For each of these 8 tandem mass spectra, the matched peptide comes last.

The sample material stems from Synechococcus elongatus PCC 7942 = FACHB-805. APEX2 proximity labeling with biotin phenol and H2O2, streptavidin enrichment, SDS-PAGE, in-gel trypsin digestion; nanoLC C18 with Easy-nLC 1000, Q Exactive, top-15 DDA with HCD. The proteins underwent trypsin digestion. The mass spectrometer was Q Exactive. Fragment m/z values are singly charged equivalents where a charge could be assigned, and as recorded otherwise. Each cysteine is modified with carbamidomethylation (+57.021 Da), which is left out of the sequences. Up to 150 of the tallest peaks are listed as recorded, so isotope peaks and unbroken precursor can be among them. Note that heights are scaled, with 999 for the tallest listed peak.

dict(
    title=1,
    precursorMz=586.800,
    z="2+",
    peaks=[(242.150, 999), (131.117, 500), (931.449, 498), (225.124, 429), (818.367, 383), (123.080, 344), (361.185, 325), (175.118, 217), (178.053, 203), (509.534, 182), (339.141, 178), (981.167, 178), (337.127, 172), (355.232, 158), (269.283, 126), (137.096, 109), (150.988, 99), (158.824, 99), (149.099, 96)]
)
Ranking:
- IQILNDDGER	probable, 90%
Modified residues: none; Share of listed intensity explained: 57%; Bonds covered: 4 of 9; Order not shown by the fragments: I1-Q2, L4-D7, G8-E9
Peaks accounted for: 242.150 (b2), 931.449 (y8), 225.124 (b2-NH3), 818.367 (y7), 361.185 (y3), 175.118 (y1), 355.232 (b3)

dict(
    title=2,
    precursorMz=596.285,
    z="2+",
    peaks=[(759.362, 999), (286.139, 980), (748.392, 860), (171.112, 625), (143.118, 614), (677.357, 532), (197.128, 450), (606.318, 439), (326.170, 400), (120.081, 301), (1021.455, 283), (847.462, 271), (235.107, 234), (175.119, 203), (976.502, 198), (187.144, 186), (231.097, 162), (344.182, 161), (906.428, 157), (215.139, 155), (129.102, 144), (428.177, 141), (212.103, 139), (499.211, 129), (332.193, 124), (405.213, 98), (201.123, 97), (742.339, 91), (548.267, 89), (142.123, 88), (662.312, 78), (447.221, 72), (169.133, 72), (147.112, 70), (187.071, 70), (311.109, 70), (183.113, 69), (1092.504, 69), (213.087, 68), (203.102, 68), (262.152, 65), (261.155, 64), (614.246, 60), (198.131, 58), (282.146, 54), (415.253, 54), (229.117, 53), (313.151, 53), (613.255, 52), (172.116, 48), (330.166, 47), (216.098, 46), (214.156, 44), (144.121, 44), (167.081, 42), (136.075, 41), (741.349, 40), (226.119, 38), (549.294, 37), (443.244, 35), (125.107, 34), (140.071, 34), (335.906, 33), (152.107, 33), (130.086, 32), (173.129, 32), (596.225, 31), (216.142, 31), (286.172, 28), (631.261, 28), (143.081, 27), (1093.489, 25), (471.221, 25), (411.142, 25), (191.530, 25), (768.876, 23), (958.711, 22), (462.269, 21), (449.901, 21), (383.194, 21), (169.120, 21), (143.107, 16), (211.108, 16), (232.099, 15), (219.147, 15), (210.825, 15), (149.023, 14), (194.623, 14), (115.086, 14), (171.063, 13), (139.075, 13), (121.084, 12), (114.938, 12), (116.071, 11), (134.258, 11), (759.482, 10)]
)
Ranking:
- VADFPNTDANK	secure, 99%
Modified residues: none; Share of listed intensity explained: 47%; Bonds covered: 10 of 10; Order not shown by the fragments: none
Peaks accounted for: 759.362 (y7), 286.139 (b3), 171.112 (b2), 143.118 (a2), 120.081 (immonium F), 1021.455 (y9), 906.428 (y8), 129.102 (y1-H2O), 428.177 (int. PNTD), 212.103 (int. PN), 499.211 (int. PNTDA), 332.193 (y3), 742.339 (y7-NH3), 548.267 (y5), 662.312 (y6), 447.221 (y4), 147.112 (y1), 187.071 (int. AD), 1092.504 (y10), 261.155 (y2), 313.151 (int. PNT), 613.255 (int. PNTDAN), 172.116 (b2 M+1), 216.098 (int. NT), 144.121 (a2 M+1), 741.349 (y7-H2O), 130.086 (y1-NH3), 121.084 (immonium F M+1)

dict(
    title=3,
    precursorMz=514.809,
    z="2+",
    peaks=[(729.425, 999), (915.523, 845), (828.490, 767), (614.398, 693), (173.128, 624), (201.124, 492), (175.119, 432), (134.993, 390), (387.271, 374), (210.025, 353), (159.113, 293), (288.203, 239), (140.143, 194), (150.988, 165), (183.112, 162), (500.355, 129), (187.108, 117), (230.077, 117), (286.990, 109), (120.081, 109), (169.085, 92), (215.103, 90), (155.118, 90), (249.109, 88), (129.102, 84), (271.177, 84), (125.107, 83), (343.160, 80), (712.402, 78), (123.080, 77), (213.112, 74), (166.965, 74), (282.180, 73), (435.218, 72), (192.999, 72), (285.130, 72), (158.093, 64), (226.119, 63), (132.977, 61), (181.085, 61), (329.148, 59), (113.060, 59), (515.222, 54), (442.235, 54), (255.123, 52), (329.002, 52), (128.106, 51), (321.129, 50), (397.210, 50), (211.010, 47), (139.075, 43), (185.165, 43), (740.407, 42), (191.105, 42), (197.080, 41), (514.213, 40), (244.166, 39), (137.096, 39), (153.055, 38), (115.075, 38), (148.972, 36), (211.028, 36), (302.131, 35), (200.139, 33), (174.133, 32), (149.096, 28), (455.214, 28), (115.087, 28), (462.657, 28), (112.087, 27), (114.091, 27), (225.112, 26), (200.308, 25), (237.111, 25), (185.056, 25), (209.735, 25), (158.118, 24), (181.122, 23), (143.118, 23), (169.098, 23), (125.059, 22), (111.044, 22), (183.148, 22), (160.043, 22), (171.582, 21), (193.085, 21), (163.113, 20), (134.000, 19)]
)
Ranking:
- LSVDNLVLR	secure, 99%
Modified residues: none; Share of listed intensity explained: 64%; Bonds covered: 8 of 8; Order not shown by the fragments: none
Peaks accounted for: 729.425 (y6), 915.523 (y8), 828.490 (y7), 614.398 (y5), 173.128 (a2), 201.124 (b2), 175.119 (y1), 387.271 (y3), 159.113 (int. SV-CO), 288.203 (y2), 183.112 (b2-H2O), 500.355 (y4), 187.108 (int. SV), 230.077 (int. DN), 215.103 (int. VD), 271.177 (y2-NH3), 343.160 (int. DNL), 712.402 (y6-NH3), 282.180 (b3-H2O), 158.093 (y1-NH3), 329.148 (int. VDN), 397.210 (b4-H2O), 174.133 (a2 M+1), 112.087 (immonium R-NH3), 169.098 (int. SV-H2O)

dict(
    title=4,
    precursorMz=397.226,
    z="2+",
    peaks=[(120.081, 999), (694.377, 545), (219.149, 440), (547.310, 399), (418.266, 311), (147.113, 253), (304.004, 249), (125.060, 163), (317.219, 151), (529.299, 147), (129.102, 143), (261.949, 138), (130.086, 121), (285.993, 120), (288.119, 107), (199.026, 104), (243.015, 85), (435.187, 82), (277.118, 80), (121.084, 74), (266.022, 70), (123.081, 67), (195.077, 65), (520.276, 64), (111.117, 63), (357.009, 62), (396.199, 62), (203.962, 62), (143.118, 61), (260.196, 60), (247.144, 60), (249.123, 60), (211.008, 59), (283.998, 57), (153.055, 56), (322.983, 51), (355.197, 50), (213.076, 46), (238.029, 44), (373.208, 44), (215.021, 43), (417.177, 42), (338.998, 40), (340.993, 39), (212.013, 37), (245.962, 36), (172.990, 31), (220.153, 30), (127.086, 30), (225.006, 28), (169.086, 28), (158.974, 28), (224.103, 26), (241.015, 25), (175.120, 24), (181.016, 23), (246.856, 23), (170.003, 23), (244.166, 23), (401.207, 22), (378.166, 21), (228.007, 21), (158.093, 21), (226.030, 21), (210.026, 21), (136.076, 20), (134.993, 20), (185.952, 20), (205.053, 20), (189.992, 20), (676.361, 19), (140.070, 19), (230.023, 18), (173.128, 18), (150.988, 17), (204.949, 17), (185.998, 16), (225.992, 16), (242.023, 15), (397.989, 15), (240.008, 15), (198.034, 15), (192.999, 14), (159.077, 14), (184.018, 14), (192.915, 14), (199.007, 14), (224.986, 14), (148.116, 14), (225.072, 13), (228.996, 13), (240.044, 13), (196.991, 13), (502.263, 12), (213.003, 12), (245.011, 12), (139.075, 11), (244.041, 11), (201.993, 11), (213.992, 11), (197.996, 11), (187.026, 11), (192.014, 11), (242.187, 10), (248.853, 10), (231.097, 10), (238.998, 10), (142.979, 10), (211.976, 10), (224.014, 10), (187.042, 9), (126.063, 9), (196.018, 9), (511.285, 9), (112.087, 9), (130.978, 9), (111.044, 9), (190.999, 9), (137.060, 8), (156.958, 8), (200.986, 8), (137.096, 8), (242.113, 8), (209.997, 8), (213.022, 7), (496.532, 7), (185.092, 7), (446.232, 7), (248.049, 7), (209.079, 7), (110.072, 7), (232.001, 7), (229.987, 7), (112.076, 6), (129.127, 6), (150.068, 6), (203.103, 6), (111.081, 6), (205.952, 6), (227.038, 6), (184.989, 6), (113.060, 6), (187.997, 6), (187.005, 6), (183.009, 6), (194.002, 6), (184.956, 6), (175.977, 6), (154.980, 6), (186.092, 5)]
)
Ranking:
- VFETGIK	secure, 99%
Modified residues: none; Share of listed intensity explained: 55%; Bonds covered: 6 of 6; Order not shown by the fragments: none
Peaks accounted for: 120.081 (immonium F), 694.377 (y6), 219.149 (a2), 547.310 (y5), 418.266 (y4), 147.113 (y1), 317.219 (y3), 529.299 (y5-H2O), 129.102 (y1-H2O), 130.086 (y1-NH3), 288.119 (int. ETG), 435.187 (int. FETG), 277.118 (int. FE), 121.084 (immonium F M+1), 260.196 (y2), 247.144 (b2), 249.123 (int. FE-CO), 220.153 (a2 M+1), 378.166 (int. FET), 676.361 (y6-H2O), 159.077 (int. TG), 148.116 (y1 M+1), 242.187 (y2-H2O), 231.097 (int. ET), 203.103 (int. ET-CO)

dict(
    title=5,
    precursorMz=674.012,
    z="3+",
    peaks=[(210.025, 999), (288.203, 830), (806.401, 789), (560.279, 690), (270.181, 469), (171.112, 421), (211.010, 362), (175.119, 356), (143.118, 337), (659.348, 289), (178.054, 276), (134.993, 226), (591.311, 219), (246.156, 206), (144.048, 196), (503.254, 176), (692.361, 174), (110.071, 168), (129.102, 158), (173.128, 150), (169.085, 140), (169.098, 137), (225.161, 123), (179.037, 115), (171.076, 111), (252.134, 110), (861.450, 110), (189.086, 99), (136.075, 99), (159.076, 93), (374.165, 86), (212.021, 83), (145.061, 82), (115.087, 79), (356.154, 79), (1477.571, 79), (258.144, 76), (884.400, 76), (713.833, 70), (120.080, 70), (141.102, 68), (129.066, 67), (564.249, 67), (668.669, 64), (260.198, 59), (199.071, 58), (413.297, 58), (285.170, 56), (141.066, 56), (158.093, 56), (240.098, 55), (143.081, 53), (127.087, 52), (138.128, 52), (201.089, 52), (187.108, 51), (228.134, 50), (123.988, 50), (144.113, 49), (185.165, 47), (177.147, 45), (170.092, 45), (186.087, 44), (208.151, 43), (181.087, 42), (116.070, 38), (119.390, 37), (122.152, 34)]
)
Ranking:
- GLVASTSEPATSINTSTDLR	probable, 90%
Modified residues: none; Share of listed intensity explained: 34%; Bonds covered: 7 of 19; Order not shown by the fragments: G1-L2, A4-I13, S16-D18
Peaks accounted for: 288.203 (y2), 806.401 (y7), 270.181 (b3), 171.112 (b2), 175.119 (y1), 143.118 (a2), 591.311 (y5), 692.361 (y6), 258.144 (int. VAS), 158.093 (y1-NH3)

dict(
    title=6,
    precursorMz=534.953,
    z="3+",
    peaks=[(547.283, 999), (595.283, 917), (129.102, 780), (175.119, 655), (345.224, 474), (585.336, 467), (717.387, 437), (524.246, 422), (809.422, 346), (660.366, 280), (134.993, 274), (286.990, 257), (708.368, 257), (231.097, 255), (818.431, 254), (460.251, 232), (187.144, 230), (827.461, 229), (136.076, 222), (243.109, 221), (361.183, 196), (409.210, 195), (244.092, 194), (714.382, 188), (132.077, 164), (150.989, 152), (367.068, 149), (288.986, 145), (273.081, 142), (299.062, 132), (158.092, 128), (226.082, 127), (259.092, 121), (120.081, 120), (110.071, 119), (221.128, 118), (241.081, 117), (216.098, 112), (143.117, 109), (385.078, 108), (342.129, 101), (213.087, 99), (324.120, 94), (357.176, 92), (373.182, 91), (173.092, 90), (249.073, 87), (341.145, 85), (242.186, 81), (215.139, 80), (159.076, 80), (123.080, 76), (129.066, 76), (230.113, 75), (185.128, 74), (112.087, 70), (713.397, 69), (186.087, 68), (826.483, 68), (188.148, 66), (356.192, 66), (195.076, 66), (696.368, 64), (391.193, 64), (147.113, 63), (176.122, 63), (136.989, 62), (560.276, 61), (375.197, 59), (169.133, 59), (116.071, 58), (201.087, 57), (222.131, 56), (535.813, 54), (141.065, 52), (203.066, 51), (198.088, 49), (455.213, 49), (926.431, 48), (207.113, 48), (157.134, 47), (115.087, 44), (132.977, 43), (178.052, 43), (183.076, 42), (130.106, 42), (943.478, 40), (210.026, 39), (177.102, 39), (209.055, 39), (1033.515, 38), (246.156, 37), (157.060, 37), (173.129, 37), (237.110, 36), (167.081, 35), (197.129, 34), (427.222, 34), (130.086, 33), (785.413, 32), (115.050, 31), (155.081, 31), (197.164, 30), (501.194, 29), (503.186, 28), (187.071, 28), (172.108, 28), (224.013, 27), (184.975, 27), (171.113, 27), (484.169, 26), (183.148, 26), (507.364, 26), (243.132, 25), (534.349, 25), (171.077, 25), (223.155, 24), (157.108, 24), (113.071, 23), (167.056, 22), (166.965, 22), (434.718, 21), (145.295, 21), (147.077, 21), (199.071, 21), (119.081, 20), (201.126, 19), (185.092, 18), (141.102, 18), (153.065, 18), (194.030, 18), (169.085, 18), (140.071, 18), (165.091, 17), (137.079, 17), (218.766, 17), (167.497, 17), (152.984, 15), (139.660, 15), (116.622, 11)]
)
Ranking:
- LKETQANTGLSDAVR	secure, 98%
Modified residues: none; Share of listed intensity explained: 24%; Bonds covered: 8 of 14; Order not shown by the fragments: L1-K2, E3-N7, A13-V14
Peaks accounted for: 547.283 (y5), 175.119 (y1), 345.224 (y3), 717.387 (y7), 660.366 (y6), 818.431 (y8), 460.251 (y4), 158.092 (y1-NH3), 242.186 (b2), 112.087 (immonium R-NH3), 176.122 (y1 M+1), 943.478 (b9), 785.413 (b7), 157.108 (y1-H2O)

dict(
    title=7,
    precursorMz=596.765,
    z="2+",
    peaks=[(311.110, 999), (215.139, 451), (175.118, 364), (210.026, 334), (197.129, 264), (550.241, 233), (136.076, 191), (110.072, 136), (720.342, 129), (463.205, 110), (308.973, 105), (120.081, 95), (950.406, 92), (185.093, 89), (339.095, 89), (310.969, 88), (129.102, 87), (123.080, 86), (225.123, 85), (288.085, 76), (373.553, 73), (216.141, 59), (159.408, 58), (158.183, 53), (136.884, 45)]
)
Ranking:
- EIDDGLSCQR	secure, 99%
Modified residues: only the fixed ones; Share of listed intensity explained: 35%; Bonds covered: 5 of 9; Order not shown by the fragments: E1-I2, G5-L6, C8-Q9
Peaks accounted for: 215.139 (a2), 175.118 (y1), 550.241 (y4), 720.342 (y6), 463.205 (y3), 950.406 (y8), 225.123 (b2-H2O), 216.141 (a2 M+1)

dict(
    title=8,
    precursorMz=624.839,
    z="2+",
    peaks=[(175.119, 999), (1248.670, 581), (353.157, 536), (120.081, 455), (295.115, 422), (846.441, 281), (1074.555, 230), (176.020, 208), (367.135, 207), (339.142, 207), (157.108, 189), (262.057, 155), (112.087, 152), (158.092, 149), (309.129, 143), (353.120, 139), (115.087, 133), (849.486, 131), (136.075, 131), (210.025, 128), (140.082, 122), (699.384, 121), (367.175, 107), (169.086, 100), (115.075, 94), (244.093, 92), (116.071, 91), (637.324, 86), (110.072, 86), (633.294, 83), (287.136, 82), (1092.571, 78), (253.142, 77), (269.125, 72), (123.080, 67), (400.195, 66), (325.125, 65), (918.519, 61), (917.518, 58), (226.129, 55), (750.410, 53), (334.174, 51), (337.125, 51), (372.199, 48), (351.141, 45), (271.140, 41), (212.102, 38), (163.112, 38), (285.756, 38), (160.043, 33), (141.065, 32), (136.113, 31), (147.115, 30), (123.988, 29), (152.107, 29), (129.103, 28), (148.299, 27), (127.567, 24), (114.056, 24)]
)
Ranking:
- RNEVLSFVER	secure, 99%
Modified residues: none; Share of listed intensity explained: 48%; Bonds covered: 7 of 9; Order not shown by the fragments: N2-E3, V8-E9
Peaks accounted for: 175.119 (y1), 1248.670 (precursor), 120.081 (immonium F), 846.441 (b7), 1074.555 (b9), 157.108 (y1-H2O), 112.087 (immonium R-NH3), 158.092 (y1-NH3), 849.486 (y7), 699.384 (b6), 637.324 (y5), 287.136 (y2-NH3), 1092.571 (y9), 253.142 (b2-H2O), 400.195 (b3), 750.410 (y6), 334.174 (int. SFV), 372.199 (a3)